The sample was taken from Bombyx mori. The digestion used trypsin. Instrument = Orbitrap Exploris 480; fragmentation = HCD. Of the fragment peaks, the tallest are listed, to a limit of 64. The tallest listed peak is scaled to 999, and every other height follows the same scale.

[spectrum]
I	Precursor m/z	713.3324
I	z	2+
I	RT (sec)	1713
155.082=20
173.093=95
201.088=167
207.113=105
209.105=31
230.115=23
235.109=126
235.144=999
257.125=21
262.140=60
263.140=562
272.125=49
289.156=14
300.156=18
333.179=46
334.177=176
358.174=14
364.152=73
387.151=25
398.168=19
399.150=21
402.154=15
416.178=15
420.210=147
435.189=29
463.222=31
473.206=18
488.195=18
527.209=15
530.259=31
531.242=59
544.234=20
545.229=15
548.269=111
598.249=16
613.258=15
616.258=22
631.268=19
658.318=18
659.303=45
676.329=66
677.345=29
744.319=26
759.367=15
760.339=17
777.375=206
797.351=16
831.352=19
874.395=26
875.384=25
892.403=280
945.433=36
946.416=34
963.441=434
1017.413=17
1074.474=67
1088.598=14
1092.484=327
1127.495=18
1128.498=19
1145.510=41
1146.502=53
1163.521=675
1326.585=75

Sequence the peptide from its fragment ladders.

Neutral mass 1424.650 Da (precursor m/z 713.3324, 2+).

From the C-terminus, the y series, with water plus one proton (19.018) as its origin:
y2 262.140: +243.122 = a gap consistent with D + K, or R + S
y3 333.179: +71.039 = A
y4 420.210: +87.031 = S
y5 548.269: +128.059 = Q
y6 676.329: +128.060 = Q
y7 777.375: +101.046 = T
y8 892.403: +115.028 = D
y9 963.441: +71.038 = A
y10 1092.484: +129.043 = E
y11 1163.521: +71.037 = A
y12 1326.585: +163.064 = Y
Last y ion to whole peptide (MH+): 99.07 = V

b-ion series, N-terminus onward, starting at 1.007 (a proton):
b2 263.140: +262.133 = a gap consistent with V + Y
b3 334.177: +71.037 = A
b4 463.222: +129.045 = E

Sequence with mass gaps: VYAEADTQQSA<gap 243.122>.

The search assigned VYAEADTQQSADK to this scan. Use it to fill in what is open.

- DK: calculated 243.122, observed 243.122
Its calculated mass is 1424.642 Da, and the precursor gives 1424.650.

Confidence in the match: almost certain
Assigned peaks: y2 (262.140); y3 (333.179); y4 (420.210); y5 (548.269); y6 (676.329); y7 (777.375); y8 (892.403); y9 (963.441); y10 (1092.484); y11 (1163.521); y12 (1326.585); b2 (263.140); b3 (334.177); b4 (463.222); y5-H2O (530.259); y5-NH3 (531.242); y6-H2O (658.318); y6-NH3 (659.303); y7-H2O (759.367); y8-H2O (874.395); y8-NH3 (875.384); y9-H2O (945.433); y9-NH3 (946.416); y10-H2O (1074.474); y11-H2O (1145.510); b11-H2O (1146.502); a2 (235.144); internal-AE-CO (173.093); internal-AE (201.088); internal-YA-CO (207.113); internal-TQ (230.115); internal-YA (235.109); internal-QQ (257.125); internal-AEA (272.125); internal-TQQ (358.174); internal-YAE (364.152); internal-AEAD (387.151); internal-ADTQ (416.178); internal-YAEA (435.189)